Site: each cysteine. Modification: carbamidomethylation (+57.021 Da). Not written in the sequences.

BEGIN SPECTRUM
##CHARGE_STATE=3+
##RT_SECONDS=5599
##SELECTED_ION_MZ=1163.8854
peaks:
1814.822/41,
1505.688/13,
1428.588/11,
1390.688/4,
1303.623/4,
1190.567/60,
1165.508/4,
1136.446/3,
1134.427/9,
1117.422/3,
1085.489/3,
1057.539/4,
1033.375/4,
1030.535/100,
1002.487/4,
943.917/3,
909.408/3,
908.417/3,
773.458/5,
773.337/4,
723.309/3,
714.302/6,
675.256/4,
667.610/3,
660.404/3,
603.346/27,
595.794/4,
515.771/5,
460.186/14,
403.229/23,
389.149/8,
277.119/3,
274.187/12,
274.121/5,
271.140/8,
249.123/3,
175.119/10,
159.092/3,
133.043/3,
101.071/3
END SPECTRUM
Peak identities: 175.119 [y1 +R] | 274.187 [y2 +V] | 403.229 [y3 +E] | 603.346 [y5 +TV] | 773.458 [y7 +GI] | 1030.535 [y9 +PC] | 515.771 [y9^2+] | 1190.567 [y10 +C] | 1390.688 [y12 +SL] | 274.121 [b2 +LC] | 389.149 [b3 +D] | 460.186 [b4 +A] | 1814.822 [b17] | 1428.588 [b13-NH3] | 271.140 [int(AQA)] | 675.256 [int(PANCMT)] | 101.071 [imm Q] | 133.043 [imm C(cam)]
Candidates: {"LCDAPANCMTPTIVAQAAVDSLCPCGITVEVR": "90%"}
Mods: only the fixed ones
Theoretical neutral mass: 3488.6230 Da
Precursor error: +3.2 ppm
Cleavages seen: 12 of 31
Species: Drosophila melanogaster
Order taken from the database: L1-C2, P5-A17, A18-D20, S21-L22, P24-C25, G26-I27, T28-V29

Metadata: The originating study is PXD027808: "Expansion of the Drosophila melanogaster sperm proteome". The origin of the sample is Drosophila melanogaster. Conditions of this sample: strain: w1118; material: sperm from seminal vesicles; time: 7 days old; medium: cornmeal medium. The enzyme used for digestion was trypsin. Which instrument? Q Exactive.